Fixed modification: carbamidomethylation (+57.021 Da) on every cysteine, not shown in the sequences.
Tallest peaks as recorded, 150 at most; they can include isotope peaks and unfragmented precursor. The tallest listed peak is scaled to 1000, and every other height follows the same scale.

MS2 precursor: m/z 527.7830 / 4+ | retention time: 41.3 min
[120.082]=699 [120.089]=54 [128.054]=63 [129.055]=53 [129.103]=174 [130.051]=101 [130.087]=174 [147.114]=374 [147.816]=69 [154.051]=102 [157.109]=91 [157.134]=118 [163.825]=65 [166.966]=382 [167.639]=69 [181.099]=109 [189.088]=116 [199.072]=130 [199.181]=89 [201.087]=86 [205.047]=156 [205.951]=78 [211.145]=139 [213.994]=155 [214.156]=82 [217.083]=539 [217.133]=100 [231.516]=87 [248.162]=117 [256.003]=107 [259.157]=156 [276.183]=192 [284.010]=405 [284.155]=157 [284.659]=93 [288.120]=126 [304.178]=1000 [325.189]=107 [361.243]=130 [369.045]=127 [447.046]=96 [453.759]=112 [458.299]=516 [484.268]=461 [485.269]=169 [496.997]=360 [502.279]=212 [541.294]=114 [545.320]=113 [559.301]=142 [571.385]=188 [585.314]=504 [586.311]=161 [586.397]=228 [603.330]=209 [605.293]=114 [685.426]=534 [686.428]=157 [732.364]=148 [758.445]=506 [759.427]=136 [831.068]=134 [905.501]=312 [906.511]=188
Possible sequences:
1. RFPTTESEAALFGDKPTIK | 99%
Formula: C95H150N24O30 | Monoisotopic mass: 2107.0950 Da | Backbone bonds with an ion: 11 of 18 | Protein match: DEP domain-containing protein 1A (DEPDC1, Q5TB30) | Position in protein: 778-796 | Species: Homo sapiens | Precursor neutral mass: 2107.103 Da | Stretches of unproven order: R1-F2, P3-T4, S7-A9, A10-L11, G13-D14, T17-I18
Fragment matches: 304.178 b2, 120.082 F immonium, 217.083 internal-ES, 458.299 y4, 758.445 y7, 585.314 b5-H2O, 484.268 b4-H2O, 147.114 y1, 905.501 y8, 586.397 y5, 502.279 b4, 603.330 b5, 276.183 a2, 906.511 y8 iso1, 130.087 y1-NH3, 129.103 y1-H2O, 485.269 b4-H2O iso1, 732.364 b6, 361.243 y3, 199.072 internal-ES-H2O, 288.120 internal-SEA, 189.088 internal-ES-CO, 545.320 y10++, 201.087 internal-EA

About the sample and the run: Species: Homo sapiens. Digestion: trypsin. These are HCD spectra.